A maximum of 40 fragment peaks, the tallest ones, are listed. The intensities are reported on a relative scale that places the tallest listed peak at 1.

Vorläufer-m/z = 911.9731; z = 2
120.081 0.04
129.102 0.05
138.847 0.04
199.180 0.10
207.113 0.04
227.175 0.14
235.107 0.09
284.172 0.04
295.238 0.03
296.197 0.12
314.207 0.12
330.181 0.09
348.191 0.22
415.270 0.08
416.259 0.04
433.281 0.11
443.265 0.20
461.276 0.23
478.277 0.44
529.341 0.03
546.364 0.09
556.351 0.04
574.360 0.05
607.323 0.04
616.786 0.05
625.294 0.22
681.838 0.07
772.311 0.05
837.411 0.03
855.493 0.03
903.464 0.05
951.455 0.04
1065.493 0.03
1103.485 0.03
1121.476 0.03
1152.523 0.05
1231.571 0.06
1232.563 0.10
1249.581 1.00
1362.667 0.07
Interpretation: LLSFLPSNNTEEPPHK
P(correct): 99%
Mods: none
Elemental formula: C82H127N21O26
Theoretical neutral mass: 1821.9261 Da
Precursor error: +3.0 ppm
Explained intensity: 92%
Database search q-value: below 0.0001
Protein: Carboxyl transferase (Amuc_0201, B2UM96)
Position in protein: 245-260
Organism: Akkermansia muciniphila
Peak labels: immonium F 120.081, y1-H2O 129.102, a2 199.180, int. SF-CO 207.113, b2 227.175, int. SF 235.107, y2 284.172, b3-H2O 296.197, b3 314.207, int. LSF-H2O 330.181, int. LSF 348.191, a4 433.281, b4-H2O 443.265, b4 461.276, y4 478.277, a5 546.364, b5-H2O 556.351, b5 574.360, y5 607.323, y11-NH3^2 616.786, y11^2 625.294, y12^2 681.838, y7 837.411, parent-NH3^2 903.464, y8 951.455, y9 1065.493, y10 1152.523, y11-H2O 1231.571, y11-NH3 1232.563, y11 1249.581, y12 1362.667

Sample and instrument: Sample species: Akkermansia muciniphila ATCC BAA-835. The sample: strain: MucT (ATCC BAA-835); material: cells; medium: basal medium; treatment: vehicle control; time: 21 h. Peptides were produced with trypsin as the protease. The fragmentation method was HCD, and the measurements were made on Orbitrap Exploris 480.